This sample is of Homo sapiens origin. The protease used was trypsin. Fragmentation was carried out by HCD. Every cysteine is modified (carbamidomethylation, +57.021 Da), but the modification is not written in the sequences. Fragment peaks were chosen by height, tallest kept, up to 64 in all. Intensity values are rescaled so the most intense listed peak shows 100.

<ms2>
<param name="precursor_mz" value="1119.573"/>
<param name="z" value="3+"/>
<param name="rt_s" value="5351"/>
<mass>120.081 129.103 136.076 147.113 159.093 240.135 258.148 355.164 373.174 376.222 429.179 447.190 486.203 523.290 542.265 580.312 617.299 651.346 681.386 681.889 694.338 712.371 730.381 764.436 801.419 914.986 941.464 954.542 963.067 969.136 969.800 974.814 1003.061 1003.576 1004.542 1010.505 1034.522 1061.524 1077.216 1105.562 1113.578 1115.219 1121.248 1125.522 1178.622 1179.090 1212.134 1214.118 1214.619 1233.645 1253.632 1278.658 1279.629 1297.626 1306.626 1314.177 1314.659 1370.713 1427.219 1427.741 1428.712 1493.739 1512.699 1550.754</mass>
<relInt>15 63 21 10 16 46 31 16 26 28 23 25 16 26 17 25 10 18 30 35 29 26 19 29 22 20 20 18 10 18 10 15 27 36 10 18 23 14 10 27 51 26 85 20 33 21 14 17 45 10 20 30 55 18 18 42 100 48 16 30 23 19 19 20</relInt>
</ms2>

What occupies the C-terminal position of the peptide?
Lysine, i.e. K.

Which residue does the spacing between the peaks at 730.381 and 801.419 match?
They sit 71.038 apart, and that matches alanine (A) (residue mass 71.037).

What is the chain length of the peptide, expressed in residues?
It contains 29 residues.

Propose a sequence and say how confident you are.
EKDMLLAEAFSLKQQLEEKDMDIAGFTQK (99%)

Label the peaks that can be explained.
129.103 is y1-H2O | 1113.578 is parent-H2O³⁺ | 1370.713 is y24²⁺ | 240.135 is b2-H2O | 1214.619 is y21²⁺ isotope | 1314.177 is y23²⁺ | 258.148 is b2 | 1278.658 is y22²⁺ | 764.436 is y7 | 376.222 is y3 | 523.290 is y4 | 712.371 is b6-H2O | 373.174 is b3 | 580.312 is y5 | 801.419 is b7 | 1125.522 is y10 | 1253.632 is y11 | 914.986 is b16-NH3²⁺ | 730.381 is b6 | 1010.505 is y9 | 651.346 is y6 | 1214.118 is y21²⁺ | 486.203 is b4-H2O | 355.164 is b3-H2O | 1427.219 is y25²⁺ | 120.081 is Imm-F | 617.299 is b5 | 147.113 is y1

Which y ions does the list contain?
y1, y3, y4, y5, y6, y7, y9, y10, y11, y21, y22, y23, y24 and y25.

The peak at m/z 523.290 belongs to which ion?
What appears at m/z 523.290 is y4, namely the last 4 residues (FTQK), charge 1+.

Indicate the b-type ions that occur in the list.
b2, b3, b5, b6 and b7.

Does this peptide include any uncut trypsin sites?
The sequence shows 3: after K2, K13 and K19.